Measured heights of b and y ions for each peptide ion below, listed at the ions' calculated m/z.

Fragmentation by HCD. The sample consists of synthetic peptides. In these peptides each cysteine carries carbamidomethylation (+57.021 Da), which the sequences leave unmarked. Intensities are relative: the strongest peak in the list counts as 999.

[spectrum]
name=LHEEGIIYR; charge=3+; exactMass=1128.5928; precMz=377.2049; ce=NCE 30
m/z,Intensity,assignment
175.119,310,y(1)
226.137,70,y(3) 2+
251.150,310,b(2)
283.632,10,b(5) 2+
338.182,869,y(2)
380.193,120,b(3)
451.266,999,y(3)
509.235,40,b(4)
564.350,30,y(4)
566.257,470,b(5)
621.372,10,y(5)
679.341,160,b(6)

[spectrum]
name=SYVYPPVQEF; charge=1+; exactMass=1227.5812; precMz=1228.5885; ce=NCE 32
m/z,Intensity,assignment
166.086,30,y(1)
251.103,110,b(2)
350.171,80,b(3)
423.187,30,y(3)
619.309,100,y(5)
716.361,999,y(6)
879.425,20,y(7)

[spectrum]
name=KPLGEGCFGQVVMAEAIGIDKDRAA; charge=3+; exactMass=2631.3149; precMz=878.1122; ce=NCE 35
m/z,Intensity,assignment
226.155,70,b(2)
317.193,300,y(3)
339.239,70,b(3)
396.261,70,b(4)
423.227,150,y(8) 2+
432.220,120,y(4)
473.726,40,b(9) 2+
479.769,120,y(9) 2+
515.288,90,y(10) 2+
525.303,80,b(5)
537.755,270,b(10) 2+
560.315,589,y(5)
579.809,60,y(11) 2+
582.325,30,b(6)
587.290,290,b(11) 2+
615.328,80,y(12) 2+
636.824,120,b(12) 2+
675.342,290,y(6)
680.848,50,y(13) 2+
702.344,40,b(13) 2+
730.382,60,y(14) 2+
737.863,40,b(14) 2+
742.355,130,b(7)
788.426,150,y(7)
845.448,999,y(8)
889.424,140,b(8)
946.445,210,b(9)
958.532,500,y(9)
1029.569,380,y(10)
1074.504,440,b(10)
1147.549,50,y(22) 2+
1158.611,240,y(11)
1173.572,330,b(11)
1229.648,320,y(12)
1272.641,160,b(12)
1360.689,250,y(13)
1459.757,70,y(14)

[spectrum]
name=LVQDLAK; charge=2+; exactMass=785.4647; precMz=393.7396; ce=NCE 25
m/z,Intensity,assignment
147.113,40,y(1)
213.160,240,b(2)
218.150,40,y(2)
287.663,20,y(5) 2+
331.234,70,y(3)
337.198,40,y(6) 2+
341.218,10,b(3)
446.261,90,y(4)
456.245,10,b(4)
574.320,999,y(5)
673.388,380,y(6)

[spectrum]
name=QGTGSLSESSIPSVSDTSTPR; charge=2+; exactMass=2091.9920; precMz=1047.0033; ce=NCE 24
m/z,Intensity,assignment
272.172,30,y(2)
544.273,10,b(6)
561.299,20,y(5)
676.326,10,y(6)
760.347,20,b(8)
763.358,70,y(7)
847.379,20,b(9)
862.427,10,y(8)
934.411,20,b(10)
949.458,20,y(9)
1046.511,779,y(10)
1047.495,999,b(11)
1159.595,40,y(11)
1246.627,40,y(12)
1333.659,70,y(13)
1462.702,30,y(14)
1549.734,60,y(15)
1662.818,10,y(16)

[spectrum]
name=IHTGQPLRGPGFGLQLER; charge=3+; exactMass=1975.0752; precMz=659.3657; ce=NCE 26
m/z,Intensity,assignment
175.119,22,y(1)
251.150,433,b(2)
352.198,78,b(3)
537.278,44,b(5)
631.344,11,b(12) 2+
659.854,255,b(13) 2+
720.410,144,y(13) 2+
784.439,22,y(14) 2+
812.950,255,y(15) 2+
863.473,999,y(16) 2+
932.003,22,y(17) 2+
1073.574,11,y(10)

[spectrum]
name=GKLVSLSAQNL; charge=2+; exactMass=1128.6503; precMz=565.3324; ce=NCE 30
m/z,Intensity,assignment
132.102,360,y(1)
186.124,440,b(2)
246.145,869,y(2)
299.208,230,b(3)
374.203,250,y(3)
378.734,50,b(8) 2+
398.276,999,b(4)
442.764,50,b(9) 2+
445.241,80,y(4)
485.308,180,b(5)
499.785,80,b(10) 2+
532.273,180,y(5)
598.392,549,b(6)
645.357,40,y(6)
685.424,280,b(7)
732.389,140,y(7)
756.461,310,b(8)
831.457,40,y(8)
884.520,579,b(9)
998.563,240,b(10)